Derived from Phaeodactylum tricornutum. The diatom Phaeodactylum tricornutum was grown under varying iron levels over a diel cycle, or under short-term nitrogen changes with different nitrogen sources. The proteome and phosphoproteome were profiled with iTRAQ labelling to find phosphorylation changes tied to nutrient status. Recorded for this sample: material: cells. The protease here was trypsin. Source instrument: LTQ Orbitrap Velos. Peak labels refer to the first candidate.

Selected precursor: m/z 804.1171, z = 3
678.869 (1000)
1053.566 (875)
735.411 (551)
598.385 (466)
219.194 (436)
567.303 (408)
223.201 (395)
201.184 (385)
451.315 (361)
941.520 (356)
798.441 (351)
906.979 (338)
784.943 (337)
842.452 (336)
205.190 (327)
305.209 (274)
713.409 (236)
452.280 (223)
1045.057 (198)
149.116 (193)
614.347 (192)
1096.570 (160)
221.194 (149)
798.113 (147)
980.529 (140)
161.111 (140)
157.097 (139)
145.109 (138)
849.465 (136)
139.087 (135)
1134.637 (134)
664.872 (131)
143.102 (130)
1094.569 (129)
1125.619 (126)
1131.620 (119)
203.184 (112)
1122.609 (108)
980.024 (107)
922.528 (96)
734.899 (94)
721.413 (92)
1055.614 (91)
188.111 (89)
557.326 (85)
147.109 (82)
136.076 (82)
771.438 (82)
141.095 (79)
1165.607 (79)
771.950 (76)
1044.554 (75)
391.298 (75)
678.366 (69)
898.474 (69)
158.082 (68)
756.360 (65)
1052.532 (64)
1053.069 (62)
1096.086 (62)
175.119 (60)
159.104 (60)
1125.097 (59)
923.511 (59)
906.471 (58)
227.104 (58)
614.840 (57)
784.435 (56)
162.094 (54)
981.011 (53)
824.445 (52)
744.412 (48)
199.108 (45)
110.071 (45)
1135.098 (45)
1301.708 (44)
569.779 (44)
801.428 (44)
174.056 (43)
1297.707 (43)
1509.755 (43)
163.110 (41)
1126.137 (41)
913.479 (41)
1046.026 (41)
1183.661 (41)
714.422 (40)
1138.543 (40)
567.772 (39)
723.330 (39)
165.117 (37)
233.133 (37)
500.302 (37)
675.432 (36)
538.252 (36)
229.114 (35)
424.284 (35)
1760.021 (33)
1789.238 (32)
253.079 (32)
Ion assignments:
- 451.32: y1 +K(itraq8)
- 598.39: y2 +F
- 713.41: y3 +D
- 842.45: y4 +Q(deam)
- 941.52: y5 +V
- 1183.66: y7 +EI
- 922.53: y10++ +K(itraq8)NN
- 980.02: y11++ +D
- 452.28: b1 +(itraq8)-F
- 567.30: b2 +D
- 500.30: b3++ +K(itraq8)
- 557.33: b4++ +N
- 614.35: b5++ +N
- 678.87: b6++ +E
- 735.41: b7++ +I
- 784.94: b8++ +V
- 849.47: b9++ +Q(deam)
- 906.98: b10++ +D
- 824.45: y4-H2O
- 923.51: y5-H2O
- 898.47: b10-NH3++
- 424.28: a1
- 798.11: precursor-H2O+++
- 798.44: precursor-NH3+++
- 305.21: cleaved tag
- 980.53: y11++ iso1
Candidate peptides:
1. (itraq8)-FDK(itraq8)NNEIVQ(deam)DFK(itraq8), 0.99
Monoisotopic mass: 2409.3308 Da | Precursor mass error: -0.6 ppm | Matched intensity: 46% | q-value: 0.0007 | Protein match: GLNA, glutamine synthase (GLNA, B7G6Q6) | Protein's organism: Phaeodactylum tricornutum | Residues whose order the peaks leave open: none